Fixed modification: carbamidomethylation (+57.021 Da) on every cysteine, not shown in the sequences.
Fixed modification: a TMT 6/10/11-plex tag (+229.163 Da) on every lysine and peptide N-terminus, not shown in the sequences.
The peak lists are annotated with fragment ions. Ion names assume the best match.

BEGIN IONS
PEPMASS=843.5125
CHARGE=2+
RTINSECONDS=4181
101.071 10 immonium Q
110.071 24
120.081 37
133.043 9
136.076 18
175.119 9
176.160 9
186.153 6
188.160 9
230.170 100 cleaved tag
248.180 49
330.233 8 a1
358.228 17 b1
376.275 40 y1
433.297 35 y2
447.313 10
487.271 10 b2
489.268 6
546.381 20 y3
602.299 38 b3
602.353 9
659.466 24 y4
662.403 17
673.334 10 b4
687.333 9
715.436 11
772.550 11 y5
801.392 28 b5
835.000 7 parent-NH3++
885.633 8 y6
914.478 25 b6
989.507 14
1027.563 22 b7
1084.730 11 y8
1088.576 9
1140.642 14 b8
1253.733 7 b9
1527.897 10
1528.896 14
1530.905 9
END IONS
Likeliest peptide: QEDAQLILLGK (99%)
Modifications: only the fixed ones
Molecular formula: C70[13C]8H134N16[15N]2O22
Calculated monoisotopic mass: 1685.0129 Da
Share of listed intensity explained: 61%
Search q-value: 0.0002
From protein: Electron transfer flavoprotein subunit beta (ETFB, A0A669ER09)
Residues: 113-123
Taxon: Oreochromis niloticus
Precursor neutral mass: 1685.010 Da
Residues whose order the peaks leave open: none
Another precursor seems to contribute: VCLLGCGVCTGYGAAVNTAK [z=3] - y2 (447.313); b2 (489.268); b3 (602.353); y4 (662.403); b4 (715.436); b7 (989.507); b8 (1088.576)

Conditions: Sample from Oreochromis niloticus niloticus. Conditions of this sample: fraction: 10. Protein digestion was performed with trypsin. How were the spectra acquired? On Q Exactive, using HCD.